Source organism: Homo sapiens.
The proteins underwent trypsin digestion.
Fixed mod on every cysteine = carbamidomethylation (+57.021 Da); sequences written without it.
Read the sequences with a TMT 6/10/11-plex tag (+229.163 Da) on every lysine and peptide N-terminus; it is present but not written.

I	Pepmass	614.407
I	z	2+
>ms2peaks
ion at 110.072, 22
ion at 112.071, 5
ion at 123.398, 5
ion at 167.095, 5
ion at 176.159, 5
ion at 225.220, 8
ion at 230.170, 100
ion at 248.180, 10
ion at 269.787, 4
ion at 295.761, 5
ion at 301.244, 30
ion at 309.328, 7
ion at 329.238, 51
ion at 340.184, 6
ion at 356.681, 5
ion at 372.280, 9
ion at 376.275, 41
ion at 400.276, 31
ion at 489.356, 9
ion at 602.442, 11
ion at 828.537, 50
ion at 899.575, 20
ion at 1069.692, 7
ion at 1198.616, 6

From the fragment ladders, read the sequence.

The precursor's neutral mass is 1226.799 Da, given m/z 614.407 and charge 2+.

Series: y; read from: C-terminus; start: water plus a proton (19.018):
y1 376.275: +357.257 = K(+229.16)
y2 489.356: +113.081 = L/I
y3 602.442: +113.086 = L/I
y5 828.537: +226.095 = possibly E + P (order not shown)
y6 899.575: +71.038 = A
Gap from the last y ion to MH+: 328.23 = V with the terminal +229.16

b series read N-terminus first; origin at a proton (1.007):
b1 329.238: +328.231 = V with the terminal +229.16
b2 400.276: +71.038 = A

From these steps alone: VA<226.095>LLK. L is written for L/I.

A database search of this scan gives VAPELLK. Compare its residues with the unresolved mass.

226.095 = PE (calculated 226.095)
Whole peptide: calculated 1226.800 Da, measured 1226.799.

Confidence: 0.99
Explained peaks: cleaved tag 230.170, a1 301.244, b1 329.238, internal PEL 340.184, a2 372.280, y1 376.275, b2 400.276, y2 489.356, y3 602.442, y5 828.537, y6 899.575